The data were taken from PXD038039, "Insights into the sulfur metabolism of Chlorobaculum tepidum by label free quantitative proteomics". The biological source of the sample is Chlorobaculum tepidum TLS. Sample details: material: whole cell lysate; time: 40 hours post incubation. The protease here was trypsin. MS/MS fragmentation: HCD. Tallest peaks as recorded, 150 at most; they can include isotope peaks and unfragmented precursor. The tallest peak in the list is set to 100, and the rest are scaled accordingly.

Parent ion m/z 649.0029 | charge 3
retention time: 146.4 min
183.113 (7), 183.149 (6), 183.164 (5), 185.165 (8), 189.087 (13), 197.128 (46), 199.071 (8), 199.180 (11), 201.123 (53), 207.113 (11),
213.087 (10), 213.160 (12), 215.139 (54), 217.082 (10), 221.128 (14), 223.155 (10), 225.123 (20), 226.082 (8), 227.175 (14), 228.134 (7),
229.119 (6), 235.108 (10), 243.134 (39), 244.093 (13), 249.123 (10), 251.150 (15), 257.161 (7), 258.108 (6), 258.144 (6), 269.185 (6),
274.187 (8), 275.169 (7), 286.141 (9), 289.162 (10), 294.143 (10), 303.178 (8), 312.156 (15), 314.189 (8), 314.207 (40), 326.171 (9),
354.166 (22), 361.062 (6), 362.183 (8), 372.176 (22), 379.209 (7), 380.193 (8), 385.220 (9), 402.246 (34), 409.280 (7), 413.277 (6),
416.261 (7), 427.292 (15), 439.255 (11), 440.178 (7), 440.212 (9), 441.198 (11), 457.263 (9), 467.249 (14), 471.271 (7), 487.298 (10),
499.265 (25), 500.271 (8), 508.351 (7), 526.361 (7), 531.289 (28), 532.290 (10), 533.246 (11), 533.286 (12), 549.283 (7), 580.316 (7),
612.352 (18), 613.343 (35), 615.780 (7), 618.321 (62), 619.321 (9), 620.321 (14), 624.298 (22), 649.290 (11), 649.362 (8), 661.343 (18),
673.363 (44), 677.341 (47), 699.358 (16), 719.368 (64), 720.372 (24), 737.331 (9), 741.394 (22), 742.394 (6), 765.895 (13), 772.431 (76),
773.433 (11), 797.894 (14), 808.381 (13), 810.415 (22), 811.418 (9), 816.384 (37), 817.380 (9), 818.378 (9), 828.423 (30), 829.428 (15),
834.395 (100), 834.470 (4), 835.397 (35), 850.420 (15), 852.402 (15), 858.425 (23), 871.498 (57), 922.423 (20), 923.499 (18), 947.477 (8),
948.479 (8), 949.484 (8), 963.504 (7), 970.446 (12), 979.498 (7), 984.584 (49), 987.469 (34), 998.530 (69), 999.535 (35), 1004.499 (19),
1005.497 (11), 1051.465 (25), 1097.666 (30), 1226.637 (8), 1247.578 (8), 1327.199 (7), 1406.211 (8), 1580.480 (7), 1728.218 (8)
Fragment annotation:
834.395 → y7
998.530 → b9
719.368 → y6
618.321 → y5
816.384 → y7-H2O
835.397 → y7 isotope
999.535 → b9 isotope
987.469 → y9-NH3
402.246 → y3
828.423 → b7
531.289 → y4
499.265 → b4
720.372 → y6 isotope
810.415 → b7-H2O
741.394 → b6
1004.499 → y9
612.352 → b5
923.499 → b8-H2O
829.428 → b7 isotope
221.128 → a2
1005.497 → y9 isotope
532.290 → y4 isotope
249.123 → b2
289.162 → y2
385.220 → y3-NH3
811.418 → b7-H2O isotope
286.141 → GID internal
619.321 → y5 isotope
949.484 → y8 2nd isotope
947.477 → y8
500.271 → b4 isotope
380.193 → HIE internal
948.479 → y8 isotope
362.183 → HIE-H2O internal
1226.637 → b11
471.271 → a4
742.394 → b6 isotope
258.144 → SLG internal
Rank 1: TFIHIESLGIDTSELNR
Confidence: 99%
Lower-ranked matches: none in contention
Mods: none
Formula: C85H137N23O29
Monoisotopic mass: 1943.9953 Da
Matched intensity: 38%
Backbone bonds with an ion: 13 of 16
Source protein: Translocation and assembly module TamB C-terminal domain-containing protein (CT0208, Q8KFW2)
Protein positions: 263-279
Species: Chlorobaculum tepidum
Order not shown by the fragments: T1-F2, I3-H4, N16-R17